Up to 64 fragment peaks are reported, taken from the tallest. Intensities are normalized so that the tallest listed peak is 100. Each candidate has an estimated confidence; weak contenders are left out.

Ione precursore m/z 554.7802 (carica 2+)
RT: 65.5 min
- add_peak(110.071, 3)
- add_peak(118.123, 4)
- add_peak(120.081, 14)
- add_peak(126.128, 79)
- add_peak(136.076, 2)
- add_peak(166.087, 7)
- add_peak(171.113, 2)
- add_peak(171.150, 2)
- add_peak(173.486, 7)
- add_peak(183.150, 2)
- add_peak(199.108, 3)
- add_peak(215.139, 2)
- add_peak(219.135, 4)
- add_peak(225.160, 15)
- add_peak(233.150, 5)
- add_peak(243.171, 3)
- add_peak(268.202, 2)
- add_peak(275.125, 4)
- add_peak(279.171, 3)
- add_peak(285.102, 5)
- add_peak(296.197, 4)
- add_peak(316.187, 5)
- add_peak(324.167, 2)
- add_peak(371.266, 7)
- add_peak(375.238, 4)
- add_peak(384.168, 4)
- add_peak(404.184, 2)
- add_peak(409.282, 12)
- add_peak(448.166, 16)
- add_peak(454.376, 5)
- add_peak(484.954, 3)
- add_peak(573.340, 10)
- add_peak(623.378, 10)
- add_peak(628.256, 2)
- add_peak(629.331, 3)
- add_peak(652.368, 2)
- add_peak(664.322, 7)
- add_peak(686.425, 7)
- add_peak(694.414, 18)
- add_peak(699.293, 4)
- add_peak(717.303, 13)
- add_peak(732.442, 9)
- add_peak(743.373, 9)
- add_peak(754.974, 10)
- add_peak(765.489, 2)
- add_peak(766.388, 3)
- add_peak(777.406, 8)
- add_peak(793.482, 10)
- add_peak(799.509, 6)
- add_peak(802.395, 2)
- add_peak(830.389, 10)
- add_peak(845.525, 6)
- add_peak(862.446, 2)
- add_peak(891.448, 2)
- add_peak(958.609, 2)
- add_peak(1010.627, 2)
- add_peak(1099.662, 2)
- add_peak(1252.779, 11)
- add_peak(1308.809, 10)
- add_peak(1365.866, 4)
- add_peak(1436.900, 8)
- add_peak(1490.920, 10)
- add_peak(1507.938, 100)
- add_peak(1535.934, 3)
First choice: M(ox)HYPTALLF (90%)
Mods: oxidation on M1
Elemental formula: C53H77N11O13S
Calculated mass: 1107.5423 Da
Error: +3.2 ppm
Bonds covered: 5 of 8
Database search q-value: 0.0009
Protein match: Deoxyribonuclease-1-like 1 (DNASE1L1, P49184)
Protein positions: 1-9
Neutral mass: 1107.546 Da
Order not fixed by the main ion series: M1-H2, P4-A6
Explained peaks:
166.087  y_1
279.171  y_2
285.102  b_2
448.166  b_3
717.303  b_6
830.389  b_7
384.168  b_3-CH4SO
628.256  b_5-H2O
699.293  b_6-H2O
766.388  b_7-CH4SO
802.395  a_7
110.071  Imm-H
120.081  Imm-F
136.076  Imm-Y

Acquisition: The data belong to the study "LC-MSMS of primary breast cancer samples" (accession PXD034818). Biological source: Homo sapiens. Experimental condition: material: primary breast tumour tissue; clinical group: breast cancer; treatment: none (no chemotherapy before resection); extract: MHC class I-associated peptides. Note that the peptides were measured with no protease digestion. Data acquired on Orbitrap Fusion.